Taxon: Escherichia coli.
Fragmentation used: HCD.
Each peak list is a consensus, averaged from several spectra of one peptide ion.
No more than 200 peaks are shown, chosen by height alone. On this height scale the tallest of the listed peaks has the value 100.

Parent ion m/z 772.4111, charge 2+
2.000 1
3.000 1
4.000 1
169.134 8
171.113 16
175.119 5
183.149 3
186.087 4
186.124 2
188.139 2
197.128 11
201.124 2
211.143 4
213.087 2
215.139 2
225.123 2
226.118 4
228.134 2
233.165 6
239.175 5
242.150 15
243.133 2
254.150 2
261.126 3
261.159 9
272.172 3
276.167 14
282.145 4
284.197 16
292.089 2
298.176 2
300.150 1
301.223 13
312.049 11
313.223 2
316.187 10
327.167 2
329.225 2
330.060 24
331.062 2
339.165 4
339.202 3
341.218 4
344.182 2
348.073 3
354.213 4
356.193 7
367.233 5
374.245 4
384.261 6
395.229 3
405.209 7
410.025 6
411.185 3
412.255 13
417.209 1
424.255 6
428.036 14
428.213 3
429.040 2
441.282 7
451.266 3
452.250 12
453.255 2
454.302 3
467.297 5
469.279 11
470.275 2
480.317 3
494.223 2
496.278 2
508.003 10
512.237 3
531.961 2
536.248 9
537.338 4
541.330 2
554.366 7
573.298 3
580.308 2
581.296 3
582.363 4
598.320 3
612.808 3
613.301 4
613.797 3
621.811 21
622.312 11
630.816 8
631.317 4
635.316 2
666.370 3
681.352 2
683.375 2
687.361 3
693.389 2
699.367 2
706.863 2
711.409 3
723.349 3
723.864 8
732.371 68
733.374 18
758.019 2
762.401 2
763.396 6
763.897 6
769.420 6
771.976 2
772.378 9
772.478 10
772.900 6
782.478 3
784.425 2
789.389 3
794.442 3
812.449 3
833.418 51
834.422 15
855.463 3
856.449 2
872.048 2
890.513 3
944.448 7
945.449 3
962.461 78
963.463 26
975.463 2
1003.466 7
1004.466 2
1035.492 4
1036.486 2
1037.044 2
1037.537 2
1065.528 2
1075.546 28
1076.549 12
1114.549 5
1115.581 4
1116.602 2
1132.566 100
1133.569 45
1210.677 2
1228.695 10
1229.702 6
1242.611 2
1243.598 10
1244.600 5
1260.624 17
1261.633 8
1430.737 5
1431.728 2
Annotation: 175.119 y1; 276.167 y2; 405.209 y3; 536.248 y4; 635.316 y5; 732.371 y6; 833.418 y7; 417.209 y7^2+; 962.461 y8; 1075.546 y9; 1132.566 y10; 1260.624 y11; 630.816 y11^2+; 687.361 y12^2+; 1430.737 y13; 171.113 b2; 284.197 b3; 412.255 b4; 469.279 b5; 582.363 b6; 711.409 b7; 812.449 b8; 944.448 y8-18; 1114.549 y10-18; 1242.611 y11-18; 1243.598 y11-17; 621.811 y11-18^2+; 706.863 y13-18^2+; 395.229 b4-17; 451.266 b5-18; 452.250 b5-17; 693.389 b7-18; 794.442 b8-18; 384.261 a4; 441.282 a5; 554.366 a6; 169.134 internal-PV-28; 186.087 internal-QG; 197.128 internal-PV; 215.139 internal-LE-28; 225.123 internal-LE-18; 242.150 internal-LQ; 243.133 internal-LE; 282.145 internal-GLE-18; 298.176 internal-TPV; 300.150 internal-GLE; 344.182 internal-LET; 356.193 internal-GLQG; 428.213 internal-QGLE; 453.255 b5-17 isotope; 470.275 b5 isotope; 622.312 y11-18^2+ isotope; 631.317 y11^2+ isotope; 733.374 y6 isotope; 834.422 y7 isotope; 945.449 y8-18 isotope; 963.463 y8 isotope; 1076.549 y9 isotope; 1133.569 y10 isotope; 1244.600 y11-17 isotope; 1261.633 y11 isotope; 1431.728 y13 isotope
Putative IDs:
1) IGLQGLETPVMETR: 99%
Mods: none | Bond coverage: 13 of 13 | Source protein: Probable L,D-transpeptidase YnhG (ynhG, P76193) | Location: 124-137 | Protein's organism: Escherichia coli